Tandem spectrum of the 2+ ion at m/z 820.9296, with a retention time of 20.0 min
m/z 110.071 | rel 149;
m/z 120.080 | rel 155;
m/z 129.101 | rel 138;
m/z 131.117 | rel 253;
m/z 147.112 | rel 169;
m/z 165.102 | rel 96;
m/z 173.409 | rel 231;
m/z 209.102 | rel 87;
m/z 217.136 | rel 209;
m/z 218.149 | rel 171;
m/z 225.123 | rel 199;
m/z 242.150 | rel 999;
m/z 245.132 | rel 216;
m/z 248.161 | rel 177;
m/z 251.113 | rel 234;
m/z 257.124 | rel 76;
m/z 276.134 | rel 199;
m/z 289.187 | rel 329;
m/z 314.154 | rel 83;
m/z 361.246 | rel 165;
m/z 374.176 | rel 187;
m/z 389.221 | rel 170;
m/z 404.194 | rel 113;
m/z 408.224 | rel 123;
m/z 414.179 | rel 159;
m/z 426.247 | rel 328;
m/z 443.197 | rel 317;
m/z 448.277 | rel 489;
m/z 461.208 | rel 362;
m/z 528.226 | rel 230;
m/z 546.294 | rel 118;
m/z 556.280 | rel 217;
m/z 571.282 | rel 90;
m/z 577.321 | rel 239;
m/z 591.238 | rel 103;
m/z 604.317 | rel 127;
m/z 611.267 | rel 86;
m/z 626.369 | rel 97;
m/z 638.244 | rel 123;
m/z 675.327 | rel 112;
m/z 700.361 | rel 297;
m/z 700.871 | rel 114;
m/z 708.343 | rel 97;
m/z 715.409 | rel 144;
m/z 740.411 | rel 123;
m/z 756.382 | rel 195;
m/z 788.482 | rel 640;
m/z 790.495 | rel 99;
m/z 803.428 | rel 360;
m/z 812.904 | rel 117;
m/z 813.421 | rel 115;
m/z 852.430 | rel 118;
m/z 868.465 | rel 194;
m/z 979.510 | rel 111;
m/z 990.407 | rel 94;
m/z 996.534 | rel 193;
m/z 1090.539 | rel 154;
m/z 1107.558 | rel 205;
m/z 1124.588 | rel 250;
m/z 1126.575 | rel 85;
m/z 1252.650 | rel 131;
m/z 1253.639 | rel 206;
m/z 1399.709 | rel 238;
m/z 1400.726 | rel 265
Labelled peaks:
| m/z | ion |
|---|---|
| 242.150 | b2 |
| 289.187 | y3 |
| 426.247 | y4 |
| 700.361 | y12++ |
| 1124.588 | y10 |
| 1399.709 | y12 |
| 1107.558 | y10-NH3 |
| 225.123 | b2-NH3 |
| 756.382 | b6-NH3 |
| 868.465 | y8 |
| 996.534 | y9 |
| 218.149 | y2 |
| 389.221 | b3 |
| 147.112 | y1 |
| 120.080 | F immonium |
| 110.071 | H immonium |
| 129.101 | y1-H2O |
| 1252.650 | y11 |
| 740.411 | y7 |
| 404.194 | QFQ internal |
| 979.510 | y9-NH3 |
| 626.369 | y6 |
Interpretation: LQFQQQQNSIHAAK, probability 0.99
Modifications: none
Elemental formula: C71H113N23O22
Monoisotopic mass: 1639.8431 Da
Share of listed intensity explained: 39%
Protein's organism: Homo sapiens
Observed mass: 1639.845 Da

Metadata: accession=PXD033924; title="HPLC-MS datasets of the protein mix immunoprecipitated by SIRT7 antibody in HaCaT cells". The sample material stems from Homo sapiens. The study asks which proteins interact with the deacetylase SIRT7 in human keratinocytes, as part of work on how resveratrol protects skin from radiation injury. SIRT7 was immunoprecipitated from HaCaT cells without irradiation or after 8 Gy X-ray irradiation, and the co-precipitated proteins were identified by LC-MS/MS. Recorded for this sample: strain: HaCaT; material: keratinocyte cell lysate; medium: DMEM with 10% fetal bovine serum. Peptides were generated by digestion with trypsin. Fragmentation by HCD; spectra measured on Orbitrap Fusion.